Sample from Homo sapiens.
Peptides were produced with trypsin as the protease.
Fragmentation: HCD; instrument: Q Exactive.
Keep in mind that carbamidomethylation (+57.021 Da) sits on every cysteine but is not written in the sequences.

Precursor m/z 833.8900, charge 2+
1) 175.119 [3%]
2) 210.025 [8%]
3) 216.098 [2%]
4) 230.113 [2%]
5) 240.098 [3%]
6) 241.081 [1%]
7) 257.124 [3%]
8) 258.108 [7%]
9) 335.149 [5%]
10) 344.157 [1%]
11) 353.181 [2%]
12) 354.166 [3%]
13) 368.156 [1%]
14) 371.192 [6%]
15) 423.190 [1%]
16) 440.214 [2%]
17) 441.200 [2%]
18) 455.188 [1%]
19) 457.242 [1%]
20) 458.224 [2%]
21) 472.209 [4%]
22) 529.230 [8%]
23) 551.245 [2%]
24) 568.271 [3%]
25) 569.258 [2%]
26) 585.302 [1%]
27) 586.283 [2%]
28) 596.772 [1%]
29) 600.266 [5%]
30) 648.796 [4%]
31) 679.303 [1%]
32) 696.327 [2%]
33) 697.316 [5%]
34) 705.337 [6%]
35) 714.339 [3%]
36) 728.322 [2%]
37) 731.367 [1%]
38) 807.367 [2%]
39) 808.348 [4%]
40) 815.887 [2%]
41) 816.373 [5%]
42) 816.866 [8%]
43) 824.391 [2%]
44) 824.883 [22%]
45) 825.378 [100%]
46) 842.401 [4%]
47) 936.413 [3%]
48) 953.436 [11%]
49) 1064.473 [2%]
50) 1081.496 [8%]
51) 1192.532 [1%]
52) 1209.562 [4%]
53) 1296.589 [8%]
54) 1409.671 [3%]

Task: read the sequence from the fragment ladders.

A neutral mass of 1665.765 Da follows from the precursor at m/z 833.8900 with charge 2+.

y series | from C-terminus | start H2O + H+ (19.018):
y1 175.119: +156.101 = R
y2 335.149: +160.030 = C(+57.02)
y3 472.209: +137.060 = H
y4 529.230: +57.021 = G
y5 600.266: +71.036 = A
y6 728.322: +128.056 = Q
y7 825.378: +97.056 = P
y8 953.436: +128.058 = Q
y9 1081.496: +128.060 = Q
y10 1209.562: +128.066 = Q
y11 1296.589: +87.027 = S
y12 1409.671: +113.082 = L/I
Last y -> MH+ (whole peptide): 257.10 = maybe A + W, or C(+57.02) + P, or E + Q; order not shown

b ions in order from the N-terminus, measured from a proton (1.007):
b2 258.108: +257.101 = maybe A + W, or C(+57.02) + P, or E + Q; order not shown
b3 371.192: +113.084 = L/I
b4 458.224: +87.032 = S
b5 586.283: +128.059 = Q
b6 714.339: +128.056 = Q
b7 842.401: +128.062 = Q

What the steps support is [257.101 Da]LSQQQPQAGHCR; they leave the rest open. I and L are not distinguished.

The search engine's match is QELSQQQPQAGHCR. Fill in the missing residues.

Gap 257.101 -> QE (257.101)
Total: 1665.764 Da calculated, 1665.765 Da from the precursor.

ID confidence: confident, 99%
Peak labels:
m/z 175.119: y1 +R
m/z 335.149: y2 +C
m/z 472.209: y3 +H
m/z 529.230: y4 +G
m/z 600.266: y5 +A
m/z 728.322: y6 +Q
m/z 825.378: y7 +P
m/z 953.436: y8 +Q
m/z 1081.496: y9 +Q
m/z 1209.562: y10 +Q
m/z 1296.589: y11 +S
m/z 648.796: y11++
m/z 1409.671: y12 +L
m/z 705.337: y12++
m/z 258.108: b2 +QE
m/z 371.192: b3 +L
m/z 458.224: b4 +S
m/z 586.283: b5 +Q
m/z 714.339: b6 +Q
m/z 842.401: b7 +Q
m/z 808.348: y7-NH3
m/z 936.413: y8-NH3
m/z 1064.473: y9-NH3
m/z 1192.532: y10-NH3
m/z 596.772: y10-NH3++
m/z 240.098: b2-H2O
m/z 241.081: b2-NH3
m/z 353.181: b3-H2O
m/z 354.166: b3-NH3
m/z 440.214: b4-H2O
m/z 441.200: b4-NH3
m/z 568.271: b5-H2O
m/z 569.258: b5-NH3
m/z 696.327: b6-H2O
m/z 697.316: b6-NH3
m/z 824.391: b7-H2O
m/z 230.113: a2
m/z 824.883: parent-H2O++
m/z 216.098: int(SQ)
m/z 257.124: int(QQ)
m/z 344.157: int(SQQ)
m/z 457.242: int(LSQQ)